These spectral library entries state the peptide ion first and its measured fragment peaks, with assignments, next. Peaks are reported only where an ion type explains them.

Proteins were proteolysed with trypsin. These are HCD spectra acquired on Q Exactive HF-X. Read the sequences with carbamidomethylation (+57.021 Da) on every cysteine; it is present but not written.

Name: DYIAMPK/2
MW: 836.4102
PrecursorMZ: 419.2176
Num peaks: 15
104.055 7 immonium M
129.104 27 y1-H2O
130.088 17 y1-NH3
136.077 21 immonium Y
147.115 31 y1
157.136 4 internal-IA-CO
185.131 6 internal-IA
226.158 14 y2-H2O
244.169 81 y2
251.106 100 a2
261.091 2 b2-H2O
279.101 17 b2
375.211 11 y3
446.249 25 y4
559.334 31 y5
Probability: 0.99